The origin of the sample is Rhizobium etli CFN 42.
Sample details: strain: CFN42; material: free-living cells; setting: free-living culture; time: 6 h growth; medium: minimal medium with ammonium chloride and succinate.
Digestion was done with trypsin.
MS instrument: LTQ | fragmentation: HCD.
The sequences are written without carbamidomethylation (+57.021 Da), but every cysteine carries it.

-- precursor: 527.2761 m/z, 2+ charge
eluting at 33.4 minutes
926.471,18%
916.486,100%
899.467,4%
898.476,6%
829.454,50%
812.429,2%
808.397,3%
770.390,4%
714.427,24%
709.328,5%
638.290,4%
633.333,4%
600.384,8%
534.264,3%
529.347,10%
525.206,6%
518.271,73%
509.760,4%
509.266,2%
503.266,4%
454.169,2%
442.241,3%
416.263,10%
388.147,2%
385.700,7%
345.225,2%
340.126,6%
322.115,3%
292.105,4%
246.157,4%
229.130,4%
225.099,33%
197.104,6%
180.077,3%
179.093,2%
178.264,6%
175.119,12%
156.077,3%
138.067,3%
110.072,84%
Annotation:
imm(H) 110.072
y1+ 175.119
a2+ 197.104
b2+ 225.099
y2-NH3+ 229.130
y2+ 246.157
b3-H2O+ 322.115
b3+ 340.126
y3+ 345.225
int. SDNA 388.147
y4+ 416.263
b4+ 454.169
parent-H2O++ 518.271
b5+ 525.206
y5+ 529.347
y6+ 600.384
b6+ 638.290
b7+ 709.328
y7+ 714.427
b8+ 808.397
y8-NH3+ 812.429
y8+ 829.454
y9-H2O+ 898.476
y9-NH3+ 899.467
y9+ 916.486
ID: HSDNAIAVAR [high]
Calculated monoisotopic mass: 1052.5363 Da | Precursor mass error: +1.3 ppm | Bond coverage: 9 of 9